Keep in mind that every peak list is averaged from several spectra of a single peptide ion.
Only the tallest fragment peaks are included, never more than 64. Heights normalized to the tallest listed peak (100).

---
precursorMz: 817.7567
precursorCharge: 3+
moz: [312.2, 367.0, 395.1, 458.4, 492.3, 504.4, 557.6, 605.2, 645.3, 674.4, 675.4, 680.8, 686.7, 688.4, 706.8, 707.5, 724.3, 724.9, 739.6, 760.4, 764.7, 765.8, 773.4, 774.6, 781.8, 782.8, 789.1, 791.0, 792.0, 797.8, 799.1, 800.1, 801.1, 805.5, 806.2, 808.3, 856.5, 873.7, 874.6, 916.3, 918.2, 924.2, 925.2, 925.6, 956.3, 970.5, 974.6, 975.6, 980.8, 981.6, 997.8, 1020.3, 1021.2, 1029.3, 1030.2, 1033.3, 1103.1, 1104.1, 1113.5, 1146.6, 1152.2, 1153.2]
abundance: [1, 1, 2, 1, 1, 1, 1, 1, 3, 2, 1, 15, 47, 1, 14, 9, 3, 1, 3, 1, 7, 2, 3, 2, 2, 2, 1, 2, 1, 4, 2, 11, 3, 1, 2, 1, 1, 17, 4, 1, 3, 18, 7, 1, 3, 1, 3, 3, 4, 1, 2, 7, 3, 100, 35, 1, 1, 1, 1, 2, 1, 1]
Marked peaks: 395.1 (b_4), 680.8 (y_18-NH3^3+ or y_18-H2O^3+), 686.7 (y_18^3+), 706.8 (y_12^2+), 724.3 (y_19^3+), 764.7 (y_13^2+), 791.0 (y_14-H2O^2+), 800.1 (y_14^2+), 873.7 (y_15^2+), 924.2 (y_16^2+), 980.8 (y_17^2+), 997.8 (b_18^2+), 1029.3 (y_18^2+)
Best match: Q(pyro)GLLPLTFADPSDYNKIHPVDK (confidence 0.90)
PTMs: cyclisation to pyroglutamate on Q1; Molecular formula: C113H171N27O34; Monoisotopic mass: 2450.2482 Da; Share of listed intensity explained: 63%; Cleavages seen: 9 of 21; Protein match: Aconitate hydratase, mitochondrial (Aco2, Q9ER34); Residues whose order the peaks leave open: Q1-L3, P11-H18, P19-K22

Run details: Source organism: Rattus norvegicus. The experiment used CID for fragmentation. The fragment scans are low resolution (about ±0.5 m/z).